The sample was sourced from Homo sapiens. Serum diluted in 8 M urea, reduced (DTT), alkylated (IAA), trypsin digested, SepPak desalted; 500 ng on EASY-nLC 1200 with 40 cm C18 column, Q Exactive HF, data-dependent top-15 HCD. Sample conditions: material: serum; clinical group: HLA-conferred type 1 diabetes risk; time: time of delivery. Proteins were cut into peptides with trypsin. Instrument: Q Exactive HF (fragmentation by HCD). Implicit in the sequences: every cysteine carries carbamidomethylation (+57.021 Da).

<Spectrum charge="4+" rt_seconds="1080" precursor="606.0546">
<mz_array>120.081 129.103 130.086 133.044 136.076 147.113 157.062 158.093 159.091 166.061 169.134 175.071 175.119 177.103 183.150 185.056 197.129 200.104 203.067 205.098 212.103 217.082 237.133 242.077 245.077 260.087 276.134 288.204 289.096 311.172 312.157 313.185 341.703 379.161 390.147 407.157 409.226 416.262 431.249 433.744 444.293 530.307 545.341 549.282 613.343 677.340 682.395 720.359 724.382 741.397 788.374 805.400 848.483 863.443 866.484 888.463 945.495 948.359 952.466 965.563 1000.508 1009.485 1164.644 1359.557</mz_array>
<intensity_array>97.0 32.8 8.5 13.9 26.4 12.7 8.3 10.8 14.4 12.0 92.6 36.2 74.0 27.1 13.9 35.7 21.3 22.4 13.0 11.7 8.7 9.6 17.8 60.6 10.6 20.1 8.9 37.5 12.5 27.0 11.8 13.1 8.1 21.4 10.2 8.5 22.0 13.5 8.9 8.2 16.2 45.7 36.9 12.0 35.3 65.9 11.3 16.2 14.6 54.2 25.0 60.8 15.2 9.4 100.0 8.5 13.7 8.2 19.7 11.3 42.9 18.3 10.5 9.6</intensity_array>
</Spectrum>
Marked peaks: {"175.119": "y1", "444.293": "y4", "545.341": "y5", "682.395": "y6", "341.703": "y6^2+", "866.484": "y8", "433.744": "y8^2+", "965.563": "y9", "1164.644": "y11", "197.129": "b2", "312.157": "b3", "158.093": "y1-17", "848.483": "y8-18", "169.134": "a2", "313.185": "int LAQ", "133.044": "Imm-C(cam)", "136.076": "Imm-Y"}
Leading candidate: PVDEYKDCHLAQVPSHTVVAR
Probability: 0.90
Error: -0.6 ppm
Explained intensity: 30%
Protein: Serotransferrin (TF, P02787)
Position in protein: 253-273
Neutral mass: 2420.189 Da